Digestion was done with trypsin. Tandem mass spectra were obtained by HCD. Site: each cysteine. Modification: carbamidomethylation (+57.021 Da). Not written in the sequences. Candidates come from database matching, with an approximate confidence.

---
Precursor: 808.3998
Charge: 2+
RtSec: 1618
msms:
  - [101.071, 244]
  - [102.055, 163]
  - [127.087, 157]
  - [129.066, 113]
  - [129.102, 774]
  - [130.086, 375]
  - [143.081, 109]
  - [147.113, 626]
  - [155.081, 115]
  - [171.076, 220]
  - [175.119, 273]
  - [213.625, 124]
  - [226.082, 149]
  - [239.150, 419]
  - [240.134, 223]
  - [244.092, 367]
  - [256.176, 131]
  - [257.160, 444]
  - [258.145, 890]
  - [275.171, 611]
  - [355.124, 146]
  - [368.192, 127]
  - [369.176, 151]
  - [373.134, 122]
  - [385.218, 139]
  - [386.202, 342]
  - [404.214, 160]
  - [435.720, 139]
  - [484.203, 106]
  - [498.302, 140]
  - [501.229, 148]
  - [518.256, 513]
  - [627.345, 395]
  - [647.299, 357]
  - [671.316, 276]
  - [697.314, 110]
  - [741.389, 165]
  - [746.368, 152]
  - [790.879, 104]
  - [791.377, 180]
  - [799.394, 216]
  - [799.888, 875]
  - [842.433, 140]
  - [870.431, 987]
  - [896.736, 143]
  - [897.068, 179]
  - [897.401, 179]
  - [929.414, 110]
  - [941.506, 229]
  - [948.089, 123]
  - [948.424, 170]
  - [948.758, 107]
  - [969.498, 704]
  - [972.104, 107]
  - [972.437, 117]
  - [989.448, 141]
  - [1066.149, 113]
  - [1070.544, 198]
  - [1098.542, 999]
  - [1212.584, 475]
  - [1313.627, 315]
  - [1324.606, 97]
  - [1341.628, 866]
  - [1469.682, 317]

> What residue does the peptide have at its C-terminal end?
That is lysine (K).

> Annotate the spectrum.
147.11 [y1] | 275.17 [y2] | 404.21 [y3] | 518.26 [y4] | 647.30 [y5] | 746.37 [y6] | 989.45 [y8] | 256.18 [b2] | 385.22 [b3] | 498.30 [b4] | 627.35 [b5] | 741.39 [b6] | 870.43 [b7] | 435.72 [b7²⁺] | 969.50 [b8] | 1098.54 [b9] | 1212.58 [b10] | 1341.63 [b11] | 671.32 [b11²⁺] | 1469.68 [b12] | 129.10 [y1-H2O] | 130.09 [y1-NH3] | 257.16 [y2-H2O] | 258.15 [y2-NH3] | 386.20 [y3-H2O] | 501.23 [y4-NH3] | 239.15 [b2-NH3] | 368.19 [b3-NH3] | 1324.61 [b11-NH3] | 842.43 [a7] | 941.51 [a8] | 1070.54 [a9] | 1313.63 [a11] | 799.39 [precursor-H2O²⁺] | 799.89 [precursor-NH3²⁺] | 226.08 [int(EN-H2O)] | 244.09 [int(EN)] | 355.12 [int(ENE-H2O)] | 373.13 [int(ENE)] | 101.07 [imm Q] | 102.06 [imm E]

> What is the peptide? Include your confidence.
VRELENEVENEQK
Confidence: 0.99